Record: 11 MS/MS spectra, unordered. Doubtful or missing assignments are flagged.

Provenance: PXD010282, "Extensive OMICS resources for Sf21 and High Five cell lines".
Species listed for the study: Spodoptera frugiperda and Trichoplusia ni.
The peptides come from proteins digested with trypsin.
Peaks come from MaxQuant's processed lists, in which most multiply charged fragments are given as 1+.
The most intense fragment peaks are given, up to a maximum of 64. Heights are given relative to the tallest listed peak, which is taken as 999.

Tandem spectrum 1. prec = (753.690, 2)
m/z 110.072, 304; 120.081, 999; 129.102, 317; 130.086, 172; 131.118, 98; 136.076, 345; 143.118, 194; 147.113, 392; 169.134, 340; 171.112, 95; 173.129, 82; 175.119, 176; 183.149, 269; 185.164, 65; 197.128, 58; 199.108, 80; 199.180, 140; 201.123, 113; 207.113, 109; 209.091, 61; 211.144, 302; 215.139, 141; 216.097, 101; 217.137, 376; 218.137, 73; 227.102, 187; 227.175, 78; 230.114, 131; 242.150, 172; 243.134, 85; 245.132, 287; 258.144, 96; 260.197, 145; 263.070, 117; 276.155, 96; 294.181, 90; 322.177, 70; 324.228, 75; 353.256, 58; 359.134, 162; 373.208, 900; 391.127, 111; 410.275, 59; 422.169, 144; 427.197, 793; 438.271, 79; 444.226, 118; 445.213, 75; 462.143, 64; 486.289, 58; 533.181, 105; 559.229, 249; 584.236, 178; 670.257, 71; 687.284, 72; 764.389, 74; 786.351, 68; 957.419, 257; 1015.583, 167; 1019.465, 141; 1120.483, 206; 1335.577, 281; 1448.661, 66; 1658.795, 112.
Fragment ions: none
Ranked matches: none found
Neutral mass: 1505.365 Da

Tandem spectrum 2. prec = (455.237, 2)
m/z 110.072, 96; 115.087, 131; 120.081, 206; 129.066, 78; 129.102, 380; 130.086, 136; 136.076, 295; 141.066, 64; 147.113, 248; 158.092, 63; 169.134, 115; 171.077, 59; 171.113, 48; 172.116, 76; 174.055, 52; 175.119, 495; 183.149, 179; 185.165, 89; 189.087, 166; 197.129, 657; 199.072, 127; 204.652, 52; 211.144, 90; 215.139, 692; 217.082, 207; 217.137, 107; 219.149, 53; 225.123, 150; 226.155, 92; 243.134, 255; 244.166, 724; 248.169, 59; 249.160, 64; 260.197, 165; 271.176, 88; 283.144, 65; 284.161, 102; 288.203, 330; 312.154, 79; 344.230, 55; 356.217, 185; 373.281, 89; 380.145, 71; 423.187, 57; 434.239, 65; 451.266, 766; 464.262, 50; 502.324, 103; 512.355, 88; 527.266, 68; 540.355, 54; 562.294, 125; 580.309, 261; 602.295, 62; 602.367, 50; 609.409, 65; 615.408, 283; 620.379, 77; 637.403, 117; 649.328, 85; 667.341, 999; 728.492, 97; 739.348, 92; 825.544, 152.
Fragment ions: 175.119 is y1, 288.203 is y2, 451.266 is y3, 580.309 is y4, 667.341 is y5, 243.134 is b2, 158.092 is y1-NH3, 271.176 is y2-NH3, 434.239 is y3-NH3, 562.294 is y4-H2O, 649.328 is y5-H2O, 225.123 is b2-H2O, 312.154 is b3-H2O, 215.139 is a2, 189.087 is int(SE-CO), 199.072 is int(SE-H2O), 217.082 is int(SE), 380.145 is int(SEY), 136.076 is imm. Y
Ranked matches:
- ELSEYLR (confidence 90%)
Mods: none | Calculated monoisotopic mass: 908.4603 Da | Neutral mass: 908.459 Da

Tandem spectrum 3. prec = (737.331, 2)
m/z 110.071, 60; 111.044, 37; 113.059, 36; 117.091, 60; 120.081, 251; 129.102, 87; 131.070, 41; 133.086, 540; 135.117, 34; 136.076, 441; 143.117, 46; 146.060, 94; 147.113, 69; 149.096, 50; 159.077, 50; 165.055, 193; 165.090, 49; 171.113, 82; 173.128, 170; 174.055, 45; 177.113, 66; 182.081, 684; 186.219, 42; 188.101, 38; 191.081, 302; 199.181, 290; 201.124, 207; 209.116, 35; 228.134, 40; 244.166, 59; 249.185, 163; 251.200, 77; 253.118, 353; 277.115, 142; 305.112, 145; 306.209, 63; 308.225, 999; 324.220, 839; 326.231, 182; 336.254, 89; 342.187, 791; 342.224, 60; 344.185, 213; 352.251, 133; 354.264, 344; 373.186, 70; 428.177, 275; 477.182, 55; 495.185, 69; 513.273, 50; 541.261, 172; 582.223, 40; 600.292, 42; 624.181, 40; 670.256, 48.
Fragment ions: none
Ranked matches: no reliable match
Neutral mass: 1472.647 Da

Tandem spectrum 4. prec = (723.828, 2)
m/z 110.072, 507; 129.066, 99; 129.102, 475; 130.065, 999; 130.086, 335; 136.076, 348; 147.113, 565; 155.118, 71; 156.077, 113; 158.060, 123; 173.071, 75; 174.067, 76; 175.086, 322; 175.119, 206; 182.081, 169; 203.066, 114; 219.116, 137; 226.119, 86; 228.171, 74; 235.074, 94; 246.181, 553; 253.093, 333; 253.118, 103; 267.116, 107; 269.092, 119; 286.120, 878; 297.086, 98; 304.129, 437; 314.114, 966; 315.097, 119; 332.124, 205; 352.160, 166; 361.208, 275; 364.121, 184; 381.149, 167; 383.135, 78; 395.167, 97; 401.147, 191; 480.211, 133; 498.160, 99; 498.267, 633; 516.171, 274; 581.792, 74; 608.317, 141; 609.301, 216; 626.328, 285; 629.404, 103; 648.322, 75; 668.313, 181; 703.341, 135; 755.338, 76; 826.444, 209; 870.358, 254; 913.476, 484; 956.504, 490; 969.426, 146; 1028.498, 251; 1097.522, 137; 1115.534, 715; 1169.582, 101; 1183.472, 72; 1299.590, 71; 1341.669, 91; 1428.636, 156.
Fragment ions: none
Ranked matches: unidentified
Neutral mass: 1445.641 Da

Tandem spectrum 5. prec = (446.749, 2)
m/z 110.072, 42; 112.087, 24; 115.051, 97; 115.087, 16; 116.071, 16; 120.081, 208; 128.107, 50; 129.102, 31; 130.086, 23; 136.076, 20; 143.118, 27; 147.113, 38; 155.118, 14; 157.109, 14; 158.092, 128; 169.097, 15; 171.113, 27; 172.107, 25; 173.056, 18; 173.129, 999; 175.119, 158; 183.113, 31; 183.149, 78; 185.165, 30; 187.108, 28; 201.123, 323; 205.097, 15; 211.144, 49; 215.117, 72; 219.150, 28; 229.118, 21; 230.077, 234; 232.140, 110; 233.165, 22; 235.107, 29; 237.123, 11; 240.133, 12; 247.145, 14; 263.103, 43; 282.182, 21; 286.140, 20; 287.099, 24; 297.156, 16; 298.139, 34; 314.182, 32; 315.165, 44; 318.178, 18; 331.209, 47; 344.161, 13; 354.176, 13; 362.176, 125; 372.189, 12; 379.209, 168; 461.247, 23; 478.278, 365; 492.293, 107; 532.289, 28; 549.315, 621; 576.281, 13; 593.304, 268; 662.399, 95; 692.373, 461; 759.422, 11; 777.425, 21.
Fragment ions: 175.119 is y1, 232.140 is y2, 331.209 is y3, 478.278 is y4, 593.304 is y5, 297.156 is y5++, 692.373 is y6, 201.123 is b2, 157.109 is y1-H2O, 158.092 is y1-NH3, 215.117 is y2-NH3, 314.182 is y3-NH3, 461.247 is y4-NH3, 576.281 is y5-NH3, 183.113 is b2-H2O, 282.182 is b3-H2O, 173.129 is a2, 219.150 is int(FV-CO), 235.107 is int(DF-CO), 247.145 is int(FV), 263.103 is int(DF), 112.087 is imm. R-NH3, 120.081 is imm. F
Ranked matches:
- SIVDFVGR (confidence 98%)
Mods: none | Calculated monoisotopic mass: 891.4814 Da | Protein match: Hexosyltransferase (LOC118262662, A0A2H1VJ31) | Position in protein: 260-267 | Neutral mass: 891.483 Da

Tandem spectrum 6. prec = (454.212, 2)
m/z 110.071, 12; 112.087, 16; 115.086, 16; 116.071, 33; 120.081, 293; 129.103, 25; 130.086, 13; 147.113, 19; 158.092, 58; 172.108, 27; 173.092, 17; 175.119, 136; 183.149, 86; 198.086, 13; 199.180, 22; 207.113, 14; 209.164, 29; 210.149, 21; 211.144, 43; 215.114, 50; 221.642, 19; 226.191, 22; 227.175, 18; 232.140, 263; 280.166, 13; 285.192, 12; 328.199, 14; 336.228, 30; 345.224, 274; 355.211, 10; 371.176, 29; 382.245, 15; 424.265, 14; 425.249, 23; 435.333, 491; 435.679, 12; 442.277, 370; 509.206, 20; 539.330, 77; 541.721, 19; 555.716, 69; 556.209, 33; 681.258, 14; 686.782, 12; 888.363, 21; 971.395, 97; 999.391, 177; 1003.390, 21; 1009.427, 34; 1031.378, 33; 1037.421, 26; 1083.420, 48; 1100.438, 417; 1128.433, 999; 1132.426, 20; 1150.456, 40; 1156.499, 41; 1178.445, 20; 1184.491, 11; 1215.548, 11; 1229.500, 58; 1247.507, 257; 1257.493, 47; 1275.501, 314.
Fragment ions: none
Ranked matches: no reliable match
Neutral mass: 906.409 Da

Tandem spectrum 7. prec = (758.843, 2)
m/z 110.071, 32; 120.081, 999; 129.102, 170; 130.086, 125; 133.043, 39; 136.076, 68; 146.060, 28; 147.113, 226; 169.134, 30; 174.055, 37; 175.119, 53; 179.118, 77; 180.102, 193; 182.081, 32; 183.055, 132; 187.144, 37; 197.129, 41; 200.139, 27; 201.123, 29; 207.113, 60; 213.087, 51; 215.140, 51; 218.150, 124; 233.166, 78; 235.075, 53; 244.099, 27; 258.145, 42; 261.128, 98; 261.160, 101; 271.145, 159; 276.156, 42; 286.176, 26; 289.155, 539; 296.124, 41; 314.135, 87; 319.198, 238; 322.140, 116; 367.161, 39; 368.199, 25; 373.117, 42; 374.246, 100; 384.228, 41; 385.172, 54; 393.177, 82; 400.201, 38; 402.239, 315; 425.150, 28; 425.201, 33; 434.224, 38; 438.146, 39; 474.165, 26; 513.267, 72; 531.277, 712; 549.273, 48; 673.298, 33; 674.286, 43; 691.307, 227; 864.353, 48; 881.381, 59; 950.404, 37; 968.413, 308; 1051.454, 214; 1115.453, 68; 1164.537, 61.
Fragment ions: none
Ranked matches: none found
Neutral mass: 1515.671 Da

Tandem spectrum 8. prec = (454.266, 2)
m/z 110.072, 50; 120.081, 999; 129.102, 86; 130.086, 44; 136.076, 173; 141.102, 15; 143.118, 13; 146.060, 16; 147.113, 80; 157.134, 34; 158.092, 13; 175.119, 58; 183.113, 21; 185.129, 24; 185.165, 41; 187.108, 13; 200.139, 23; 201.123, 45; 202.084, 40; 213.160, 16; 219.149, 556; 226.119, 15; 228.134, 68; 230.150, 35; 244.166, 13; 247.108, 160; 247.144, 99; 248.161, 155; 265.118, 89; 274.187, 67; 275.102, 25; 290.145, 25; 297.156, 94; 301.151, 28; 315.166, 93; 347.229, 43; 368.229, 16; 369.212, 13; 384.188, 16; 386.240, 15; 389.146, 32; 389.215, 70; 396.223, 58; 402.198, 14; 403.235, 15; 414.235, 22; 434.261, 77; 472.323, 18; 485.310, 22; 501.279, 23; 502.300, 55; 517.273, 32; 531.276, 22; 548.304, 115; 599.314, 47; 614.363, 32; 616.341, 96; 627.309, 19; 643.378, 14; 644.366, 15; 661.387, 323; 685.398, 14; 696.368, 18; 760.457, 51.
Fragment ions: 147.113 is y1, 248.161 is y2, 347.229 is y3, 434.261 is y4, 548.304 is y5, 661.387 is y6, 760.457 is y7, 247.144 is b2, 129.102 is y1-H2O, 130.086 is y1-NH3, 230.150 is y2-H2O, 531.276 is y5-NH3, 643.378 is y6-H2O, 644.366 is y6-NH3, 219.149 is a2, 183.113 is int(VT-H2O), 185.165 is int(VI-CO), 187.108 is int(SV), 200.139 is int(IN-CO), 201.123 is int(VT), 202.084 is int(NS), 213.160 is int(VI), 228.134 is int(IN), 297.156 is int(INS-H2O), 301.151 is int(NSV), 315.166 is int(INS), 402.198 is int(NSVT), 414.235 is int(VINS), 120.081 is imm. F
Ranked matches:
- FVINSVTK (confidence 99%)
Mods: none | Calculated monoisotopic mass: 906.5175 Da | Neutral mass: 906.517 Da

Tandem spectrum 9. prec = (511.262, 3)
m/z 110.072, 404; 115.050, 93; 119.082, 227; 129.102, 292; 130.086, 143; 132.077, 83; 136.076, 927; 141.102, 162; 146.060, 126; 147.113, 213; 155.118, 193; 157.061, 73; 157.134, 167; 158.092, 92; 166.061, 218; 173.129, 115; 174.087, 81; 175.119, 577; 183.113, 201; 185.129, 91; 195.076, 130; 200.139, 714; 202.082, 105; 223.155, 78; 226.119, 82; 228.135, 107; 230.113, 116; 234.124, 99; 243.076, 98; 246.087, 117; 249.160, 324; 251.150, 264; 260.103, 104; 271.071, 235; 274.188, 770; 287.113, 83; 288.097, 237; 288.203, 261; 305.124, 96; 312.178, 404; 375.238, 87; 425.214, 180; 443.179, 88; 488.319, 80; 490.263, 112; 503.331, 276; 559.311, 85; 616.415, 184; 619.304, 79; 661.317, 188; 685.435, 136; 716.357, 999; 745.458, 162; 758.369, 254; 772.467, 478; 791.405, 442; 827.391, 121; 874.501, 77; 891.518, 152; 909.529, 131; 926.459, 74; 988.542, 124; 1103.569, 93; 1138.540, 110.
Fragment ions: 147.113 is y1, 503.331 is y4, 616.415 is y5, 745.458 is y6, 874.501 is y7, 988.542 is y8, 1103.569 is y9, 228.135 is b2, 129.102 is y1-H2O, 130.086 is y1-NH3, 200.139 is a2
Ranked matches:
- NINSDNEEISLRK (confidence 99%)
Mods: none | Calculated monoisotopic mass: 1530.7638 Da | Neutral mass: 1530.764 Da

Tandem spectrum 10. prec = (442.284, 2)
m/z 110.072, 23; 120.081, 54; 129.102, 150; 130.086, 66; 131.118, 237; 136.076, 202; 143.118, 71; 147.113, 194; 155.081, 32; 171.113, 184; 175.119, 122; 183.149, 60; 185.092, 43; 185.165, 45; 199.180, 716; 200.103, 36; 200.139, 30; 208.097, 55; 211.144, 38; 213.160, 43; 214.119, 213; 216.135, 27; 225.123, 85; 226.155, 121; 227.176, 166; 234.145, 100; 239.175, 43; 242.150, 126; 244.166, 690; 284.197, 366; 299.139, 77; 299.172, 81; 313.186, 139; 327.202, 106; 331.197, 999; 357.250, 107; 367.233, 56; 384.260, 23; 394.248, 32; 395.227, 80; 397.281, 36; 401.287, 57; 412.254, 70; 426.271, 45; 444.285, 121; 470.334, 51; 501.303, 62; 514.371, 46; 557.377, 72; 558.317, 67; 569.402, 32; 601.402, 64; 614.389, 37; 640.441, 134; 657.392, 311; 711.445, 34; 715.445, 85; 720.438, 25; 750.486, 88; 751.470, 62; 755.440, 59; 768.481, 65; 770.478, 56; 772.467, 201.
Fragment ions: 147.113 is y1, 234.145 is y2, 331.197 is y3, 444.285 is y4, 657.392 is y6, 770.478 is y7, 227.176 is b2, 129.102 is y1-H2O, 130.086 is y1-NH3, 216.135 is y2-H2O, 313.186 is y3-H2O, 426.271 is y4-H2O, 199.180 is a2, 327.202 is int(IVN)
Ranked matches:
- LIVNIPSK (confidence 98%)
Mods: none | Calculated monoisotopic mass: 882.5539 Da | Neutral mass: 882.553 Da

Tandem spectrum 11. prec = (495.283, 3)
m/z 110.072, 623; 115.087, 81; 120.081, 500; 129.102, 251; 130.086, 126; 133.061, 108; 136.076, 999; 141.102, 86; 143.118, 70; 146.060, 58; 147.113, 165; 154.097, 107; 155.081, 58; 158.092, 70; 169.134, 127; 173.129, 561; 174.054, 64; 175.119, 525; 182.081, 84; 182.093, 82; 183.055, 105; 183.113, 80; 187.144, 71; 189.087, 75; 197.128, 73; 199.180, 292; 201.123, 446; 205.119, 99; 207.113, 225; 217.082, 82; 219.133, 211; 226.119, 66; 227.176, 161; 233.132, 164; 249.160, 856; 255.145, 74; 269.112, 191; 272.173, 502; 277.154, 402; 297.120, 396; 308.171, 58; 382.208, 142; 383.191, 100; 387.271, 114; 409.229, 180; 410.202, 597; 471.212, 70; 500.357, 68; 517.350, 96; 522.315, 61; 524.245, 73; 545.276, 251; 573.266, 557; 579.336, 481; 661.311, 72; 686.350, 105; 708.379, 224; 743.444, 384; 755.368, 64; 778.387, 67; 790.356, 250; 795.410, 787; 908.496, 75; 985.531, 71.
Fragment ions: none
Ranked matches: no peptide assigned
Neutral mass: 1482.827 Da